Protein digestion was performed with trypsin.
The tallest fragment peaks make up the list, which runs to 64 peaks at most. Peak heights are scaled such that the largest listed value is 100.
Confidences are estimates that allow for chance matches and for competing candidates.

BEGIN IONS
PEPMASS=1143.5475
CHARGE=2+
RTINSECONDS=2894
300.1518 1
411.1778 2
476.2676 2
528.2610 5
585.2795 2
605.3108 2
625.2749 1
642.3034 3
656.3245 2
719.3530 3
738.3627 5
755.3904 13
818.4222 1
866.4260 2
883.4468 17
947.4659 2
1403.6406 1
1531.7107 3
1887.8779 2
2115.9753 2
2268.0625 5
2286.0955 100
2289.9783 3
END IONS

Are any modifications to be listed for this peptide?
No modification to report.

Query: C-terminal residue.
Lysine, K.

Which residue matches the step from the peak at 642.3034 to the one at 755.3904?
A difference of 113.0870 is observed; it matches leucine or isoleucine (L/I), residue mass 113.0841.

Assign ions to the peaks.
476.2676 → y4
605.3108 → y5
719.3530 → y6
818.4222 → y7
947.4659 → y8
1403.6406 → y12
1531.7107 → y13
1887.8779 → y16
2115.9753 → y18
300.1518 → b3
528.2610 → b5
642.3034 → b6
755.3904 → b7
883.4468 → b8
625.2749 → b6-NH3
738.3627 → b7-NH3
866.4260 → b8-NH3
2286.0955 → precursor

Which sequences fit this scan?
VAEVENIQPTEEEVNEEISK
ID confidence: confident, 99%

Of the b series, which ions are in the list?
b3, b5, b6, b7 and b8.